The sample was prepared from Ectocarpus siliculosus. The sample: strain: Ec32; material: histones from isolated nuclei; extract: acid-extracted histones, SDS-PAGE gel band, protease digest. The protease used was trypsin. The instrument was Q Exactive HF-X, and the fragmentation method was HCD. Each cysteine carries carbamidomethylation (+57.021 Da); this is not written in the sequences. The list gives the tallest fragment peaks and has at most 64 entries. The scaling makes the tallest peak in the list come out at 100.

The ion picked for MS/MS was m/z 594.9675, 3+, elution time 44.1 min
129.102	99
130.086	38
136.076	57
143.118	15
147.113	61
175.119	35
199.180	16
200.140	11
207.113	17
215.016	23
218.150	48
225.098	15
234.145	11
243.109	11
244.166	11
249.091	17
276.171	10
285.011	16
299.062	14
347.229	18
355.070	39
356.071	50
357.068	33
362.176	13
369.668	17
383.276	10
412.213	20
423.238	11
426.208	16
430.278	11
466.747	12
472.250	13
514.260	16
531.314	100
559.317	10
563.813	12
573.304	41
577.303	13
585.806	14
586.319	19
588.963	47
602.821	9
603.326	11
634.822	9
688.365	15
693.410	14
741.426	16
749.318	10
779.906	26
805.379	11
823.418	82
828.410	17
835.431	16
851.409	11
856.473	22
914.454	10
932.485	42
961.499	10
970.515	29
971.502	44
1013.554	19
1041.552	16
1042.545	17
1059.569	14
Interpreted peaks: y1+ (175.119); y4+ (430.278); y5+ (559.317); y6+ (688.365); y7+ (835.431); y8+ (932.485); y8++ (466.747); y13++ (779.906); y14++ (823.418); b2+ (225.098); b6++ (369.668); b7+ (851.409); b7++ (426.208); prec-H2O+++ (588.963)
Possible sequences:
  HSQDRNIPFEEIAAR: 0.99
Molecular formula: C76H119N25O25; Monoisotopic mass: 1781.8809 Da; Error: -0.1 ppm; Intensity explained: 23%; Bonds covered: 9 of 14; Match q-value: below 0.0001; Protein: 26S proteasome subunit like protein (Esi_0280_0027, D7FUW8); Species: Ectocarpus siliculosus; Order not shown by the fragments: Q3-N6, I12-A14